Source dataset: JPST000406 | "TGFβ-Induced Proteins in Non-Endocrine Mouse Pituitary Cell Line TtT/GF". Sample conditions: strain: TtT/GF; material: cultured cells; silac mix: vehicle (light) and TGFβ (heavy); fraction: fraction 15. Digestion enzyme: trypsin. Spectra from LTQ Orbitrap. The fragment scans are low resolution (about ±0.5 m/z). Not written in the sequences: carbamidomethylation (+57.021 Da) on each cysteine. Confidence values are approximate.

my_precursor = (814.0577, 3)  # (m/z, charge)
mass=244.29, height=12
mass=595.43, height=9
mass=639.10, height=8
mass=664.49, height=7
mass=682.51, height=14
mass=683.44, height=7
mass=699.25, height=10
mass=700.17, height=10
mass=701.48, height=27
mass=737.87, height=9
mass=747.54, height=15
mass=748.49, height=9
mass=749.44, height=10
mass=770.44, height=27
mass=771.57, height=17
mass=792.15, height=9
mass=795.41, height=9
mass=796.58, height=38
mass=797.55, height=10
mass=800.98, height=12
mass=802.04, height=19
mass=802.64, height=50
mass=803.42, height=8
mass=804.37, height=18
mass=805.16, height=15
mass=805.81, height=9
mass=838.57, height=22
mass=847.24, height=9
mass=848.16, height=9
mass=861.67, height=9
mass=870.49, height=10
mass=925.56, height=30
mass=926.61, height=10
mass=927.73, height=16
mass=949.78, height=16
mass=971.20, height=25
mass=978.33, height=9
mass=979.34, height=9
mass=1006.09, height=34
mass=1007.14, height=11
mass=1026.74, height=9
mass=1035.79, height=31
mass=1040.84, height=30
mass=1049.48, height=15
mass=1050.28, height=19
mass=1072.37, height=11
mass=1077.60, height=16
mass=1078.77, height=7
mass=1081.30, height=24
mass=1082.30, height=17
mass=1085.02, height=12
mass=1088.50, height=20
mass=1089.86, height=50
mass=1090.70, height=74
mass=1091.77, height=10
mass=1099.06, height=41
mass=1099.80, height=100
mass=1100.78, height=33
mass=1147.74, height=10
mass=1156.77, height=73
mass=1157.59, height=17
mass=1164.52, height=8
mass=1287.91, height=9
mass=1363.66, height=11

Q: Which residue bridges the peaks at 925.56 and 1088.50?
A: The gap is 162.94, which matches tyrosine (Y), residue mass 163.06.

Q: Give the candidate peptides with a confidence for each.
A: KLEESCSGSVSSTYSHSALSVPK
Confidence: 0.99
Not ruled out: none found

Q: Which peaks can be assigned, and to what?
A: {"244.29": "y2", "595.43": "y11++", "639.10": "y12++", "682.51": "y13++", "700.17": "b20+++", "701.48": "y7", "747.54": "b6", "748.49": "b6 M+1", "749.44": "b14-H2O++", "802.04": "b15++", "804.37": "y16++", "838.57": "y8", "870.49": "b16++", "925.56": "y9", "926.61": "y9 M+1", "927.73": "y18++", "949.78": "b18++", "971.20": "y19++", "978.33": "b9", "1006.09": "b19++", "1035.79": "y20++", "1049.48": "b20++ or a10", "1077.60": "b10", "1078.77": "b10 M+1", "1088.50": "y10", "1099.06": "b21++", "1147.74": "b22++ or y22-H2O++", "1156.77": "y22++", "1164.52": "b11", "1363.66": "y13"}

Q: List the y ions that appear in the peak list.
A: y2, y7, y8, y9, y10, y11, y12, y13, y16, y18, y19, y20 and y22.